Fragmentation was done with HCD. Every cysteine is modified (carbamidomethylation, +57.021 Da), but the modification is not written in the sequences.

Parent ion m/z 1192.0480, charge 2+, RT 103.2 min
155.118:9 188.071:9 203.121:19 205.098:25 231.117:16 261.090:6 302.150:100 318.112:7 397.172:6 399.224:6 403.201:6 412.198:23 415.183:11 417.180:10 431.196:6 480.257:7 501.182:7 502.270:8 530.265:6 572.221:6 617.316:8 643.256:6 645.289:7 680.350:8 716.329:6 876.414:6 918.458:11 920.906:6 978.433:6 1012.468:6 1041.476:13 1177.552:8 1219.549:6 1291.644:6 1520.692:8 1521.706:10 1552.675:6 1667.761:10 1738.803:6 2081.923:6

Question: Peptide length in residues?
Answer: Length: 20 residues.

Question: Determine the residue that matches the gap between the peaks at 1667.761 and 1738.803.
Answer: Gap: 71.042 | Match: alanine (A) | Residue mass: 71.037

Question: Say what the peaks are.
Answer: 302.150 -> y2, 205.098 -> y1, 412.198 -> y3-H2O, 203.121 -> a2, 231.117 -> b2, 1041.476 -> b18(2+), 415.183 -> internal EGLD, 918.458 -> y7, 1667.761 -> y13, 1521.706 -> y12+i, 417.180 -> b4, 1520.692 -> y12, 1177.552 -> y9, 502.270 -> a5, 680.350 -> y5, 645.289 -> b6, 480.257 -> internal THIQ, 318.112 -> internal MEG, 716.329 -> b7, 1738.803 -> y14, 431.196 -> internal MEGL, 920.906 -> b16(2+), 530.265 -> b5, 978.433 -> b9, 1012.468 -> y17(2+), 2081.923 -> b18, 261.090 -> internal ME

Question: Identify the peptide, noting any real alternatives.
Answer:
1) VMEGLDAFDDLMQHTHIQPW: 99%

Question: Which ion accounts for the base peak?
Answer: m/z 302.150 is due to y2, that is, the last 2 residues (PW), charge 1+.

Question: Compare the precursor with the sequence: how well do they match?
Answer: Calculated m/z: 1192.0459; error: +1.7 ppm.

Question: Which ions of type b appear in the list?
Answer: b2, b4, b5, b6, b7, b9, b16 and b18.

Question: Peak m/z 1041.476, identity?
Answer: It is b18(2+) at m/z 1041.476: the first 18 residues (VMEGLDAFDDLMQHTHIQ), charge 2+.